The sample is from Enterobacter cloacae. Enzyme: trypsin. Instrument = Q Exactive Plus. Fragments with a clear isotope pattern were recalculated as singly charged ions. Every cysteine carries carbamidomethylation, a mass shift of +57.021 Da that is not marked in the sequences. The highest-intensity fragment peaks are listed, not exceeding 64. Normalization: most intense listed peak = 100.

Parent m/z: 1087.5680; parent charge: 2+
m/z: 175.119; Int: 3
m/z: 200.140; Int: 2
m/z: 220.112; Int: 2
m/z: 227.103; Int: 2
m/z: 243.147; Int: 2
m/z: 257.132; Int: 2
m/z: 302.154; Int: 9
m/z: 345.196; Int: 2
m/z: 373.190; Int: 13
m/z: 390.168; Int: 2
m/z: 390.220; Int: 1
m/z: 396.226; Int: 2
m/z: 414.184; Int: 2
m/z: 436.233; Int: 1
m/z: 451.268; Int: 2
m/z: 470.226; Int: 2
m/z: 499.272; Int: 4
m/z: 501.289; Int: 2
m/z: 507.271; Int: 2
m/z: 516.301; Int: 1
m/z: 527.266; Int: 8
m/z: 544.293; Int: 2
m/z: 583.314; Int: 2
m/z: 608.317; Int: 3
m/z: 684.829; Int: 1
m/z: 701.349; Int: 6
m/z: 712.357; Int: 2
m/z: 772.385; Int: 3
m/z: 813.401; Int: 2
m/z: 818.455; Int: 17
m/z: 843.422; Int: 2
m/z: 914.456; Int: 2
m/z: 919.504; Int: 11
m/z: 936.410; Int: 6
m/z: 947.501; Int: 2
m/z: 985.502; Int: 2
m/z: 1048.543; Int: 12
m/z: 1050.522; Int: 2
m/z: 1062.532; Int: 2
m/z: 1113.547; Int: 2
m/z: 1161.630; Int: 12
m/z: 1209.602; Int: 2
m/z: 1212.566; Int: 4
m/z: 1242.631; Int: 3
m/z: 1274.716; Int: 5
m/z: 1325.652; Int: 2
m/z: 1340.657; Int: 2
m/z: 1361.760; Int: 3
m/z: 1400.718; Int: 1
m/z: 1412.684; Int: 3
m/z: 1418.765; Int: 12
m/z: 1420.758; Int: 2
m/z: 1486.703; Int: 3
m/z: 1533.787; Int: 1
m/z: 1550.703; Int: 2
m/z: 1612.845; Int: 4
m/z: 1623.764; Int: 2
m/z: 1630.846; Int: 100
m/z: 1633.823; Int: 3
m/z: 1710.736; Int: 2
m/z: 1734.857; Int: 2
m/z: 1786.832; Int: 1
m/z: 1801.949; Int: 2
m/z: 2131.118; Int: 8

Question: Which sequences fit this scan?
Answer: GLMAK[Carbamyl]PDGSIIETPITANFR (highly likely, 90%)

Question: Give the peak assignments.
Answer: 175.119 y(1) | 243.147 internal AK[Carbamyl] | 302.154 b(3) | 345.196 a(4) | 373.190 b(4) | 436.233 y(3) | 470.226 internal PDGSI | 507.271 y(4) | 516.301 a(5) | 527.266 b(5)-NH3 | 544.293 b(5) | 583.314 internal PDGSII | 608.317 y(5) | 813.401 b(8) | 818.455 y(7) | 919.504 y(8) | 1048.543 y(9) | 1161.630 y(10) | 1274.716 y(11) | 1361.760 y(12) | 1418.765 y(13) | 1533.787 y(14) | 1612.845 y(15)-H2O | 1630.846 y(15) | 1801.949 y(16)

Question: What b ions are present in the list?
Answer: b3, b4, b5 and b8.

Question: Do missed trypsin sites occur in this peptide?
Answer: Count: 0.

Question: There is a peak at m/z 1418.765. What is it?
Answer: The ion observed at m/z 1418.765 is y(13). It represents the last 13 residues (GSIIETPITANFR), charge 1+.